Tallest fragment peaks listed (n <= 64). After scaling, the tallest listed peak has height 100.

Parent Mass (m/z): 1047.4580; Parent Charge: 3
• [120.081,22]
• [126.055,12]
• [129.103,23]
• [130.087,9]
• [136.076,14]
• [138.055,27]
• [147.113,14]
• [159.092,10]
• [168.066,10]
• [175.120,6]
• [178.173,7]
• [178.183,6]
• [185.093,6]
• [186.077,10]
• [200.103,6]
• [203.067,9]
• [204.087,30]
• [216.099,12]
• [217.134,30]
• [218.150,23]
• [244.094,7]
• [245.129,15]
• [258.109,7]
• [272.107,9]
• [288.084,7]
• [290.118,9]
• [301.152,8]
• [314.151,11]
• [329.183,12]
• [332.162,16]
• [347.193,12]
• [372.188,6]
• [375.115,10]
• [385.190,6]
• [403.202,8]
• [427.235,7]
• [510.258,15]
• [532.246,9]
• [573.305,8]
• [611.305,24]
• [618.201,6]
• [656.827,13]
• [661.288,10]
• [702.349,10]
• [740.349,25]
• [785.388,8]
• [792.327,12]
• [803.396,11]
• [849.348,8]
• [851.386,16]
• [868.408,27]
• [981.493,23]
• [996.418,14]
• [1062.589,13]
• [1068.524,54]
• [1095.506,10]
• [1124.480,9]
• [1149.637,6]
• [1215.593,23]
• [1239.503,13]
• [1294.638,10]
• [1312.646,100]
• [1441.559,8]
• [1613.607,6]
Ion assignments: no ion series assigned
Proposed peptide: no peptide assigned
Measured neutral mass: 3139.352 Da

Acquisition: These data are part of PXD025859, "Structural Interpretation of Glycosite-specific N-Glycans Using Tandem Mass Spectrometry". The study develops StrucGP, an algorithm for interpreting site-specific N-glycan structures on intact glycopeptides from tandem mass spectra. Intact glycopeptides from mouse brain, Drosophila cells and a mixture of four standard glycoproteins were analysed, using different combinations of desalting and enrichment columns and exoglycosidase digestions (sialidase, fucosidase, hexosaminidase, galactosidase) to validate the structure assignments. Proteolytic enzyme: trypsin. Measured on Orbitrap Fusion Lumos (HCD).